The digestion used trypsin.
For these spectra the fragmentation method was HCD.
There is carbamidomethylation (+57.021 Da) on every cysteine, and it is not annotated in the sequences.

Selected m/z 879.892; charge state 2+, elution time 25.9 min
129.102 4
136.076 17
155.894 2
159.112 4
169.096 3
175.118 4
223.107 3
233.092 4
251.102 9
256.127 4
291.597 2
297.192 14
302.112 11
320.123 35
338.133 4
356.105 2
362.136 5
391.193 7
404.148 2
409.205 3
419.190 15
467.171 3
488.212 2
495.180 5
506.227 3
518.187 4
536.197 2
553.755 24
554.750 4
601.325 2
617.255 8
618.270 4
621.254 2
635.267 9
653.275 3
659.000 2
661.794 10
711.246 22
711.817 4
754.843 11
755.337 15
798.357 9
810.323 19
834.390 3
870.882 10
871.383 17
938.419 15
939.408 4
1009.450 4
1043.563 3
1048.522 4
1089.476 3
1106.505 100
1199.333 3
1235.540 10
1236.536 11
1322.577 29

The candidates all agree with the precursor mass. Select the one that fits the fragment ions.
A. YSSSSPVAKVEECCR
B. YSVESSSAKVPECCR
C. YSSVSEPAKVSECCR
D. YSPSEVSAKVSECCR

Candidate C. Matched b and y ions stand at 6 for A, 8 for B, 18 for C and 10 for D.

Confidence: 99%
Peak assignments:
1106.51,y_9
320.12,b_3-H2O
1322.58,y_11
553.76,y_9++
711.25,y_5
810.32,y_6
136.08,immonium Y
871.38,precursor-NH3++
938.42,y_7
419.19,b_4-H2O
297.19,int. PAK
754.84,y_13++
1236.54,y_10 isotope
870.88,precursor-H2O++
1235.54,y_10
661.79,y_11++
251.10,b_2
798.36,y_14++
635.27,b_6-H2O
495.18,y_3
233.09,b_2-H2O
175.12,y_1
338.13,b_3
1048.52,b_10
618.27,y_10++
1009.45,y_8
653.28,b_6
223.11,a_2
169.10,int. PA
506.23,b_5-H2O
1089.48,y_9-NH3